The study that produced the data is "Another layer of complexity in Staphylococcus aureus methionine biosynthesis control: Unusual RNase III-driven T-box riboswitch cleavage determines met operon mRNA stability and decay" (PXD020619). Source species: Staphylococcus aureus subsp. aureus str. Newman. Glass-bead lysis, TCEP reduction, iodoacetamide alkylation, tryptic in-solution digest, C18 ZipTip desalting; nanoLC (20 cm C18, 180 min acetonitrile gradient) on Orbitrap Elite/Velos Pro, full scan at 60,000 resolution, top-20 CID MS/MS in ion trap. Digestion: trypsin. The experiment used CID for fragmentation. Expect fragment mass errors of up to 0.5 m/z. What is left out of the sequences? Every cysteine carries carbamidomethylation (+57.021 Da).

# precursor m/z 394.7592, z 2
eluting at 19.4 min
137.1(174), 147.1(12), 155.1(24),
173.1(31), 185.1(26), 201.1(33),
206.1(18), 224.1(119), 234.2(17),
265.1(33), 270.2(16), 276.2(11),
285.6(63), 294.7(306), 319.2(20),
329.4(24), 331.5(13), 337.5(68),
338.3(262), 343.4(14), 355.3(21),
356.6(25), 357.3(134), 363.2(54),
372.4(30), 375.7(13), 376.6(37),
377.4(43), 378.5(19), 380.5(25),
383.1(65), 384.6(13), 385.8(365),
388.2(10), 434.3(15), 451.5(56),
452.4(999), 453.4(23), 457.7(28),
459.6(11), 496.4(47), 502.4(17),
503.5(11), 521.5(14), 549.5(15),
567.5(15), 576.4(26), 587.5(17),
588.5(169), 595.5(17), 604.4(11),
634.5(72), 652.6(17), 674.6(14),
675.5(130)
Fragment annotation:
173.1 a2
185.1 y1
201.1 b2
294.7 y5++
319.2 b3-H2O
338.3 y3-NH3 or y6++
355.3 y3
385.8 parent-H2O++
452.4 y4
453.4 y4 iso1
588.5 y5
675.5 y6
Proposed sequence: ISK[+8.0142]PGLR[+10.0083]
Est. probability: 0.99
PTMs: a heavy SILAC label on K3 and a heavy SILAC label on R7 | Matched intensity: 62% | Bonds covered: 5 of 6 | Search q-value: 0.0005 | Protein match: Small ribosomal subunit protein uS8 (rpsH, A6QJ78) | Residues: 80-86 | Protein's organism: Staphylococcus aureus | Residues the ladder does not order: G5-L6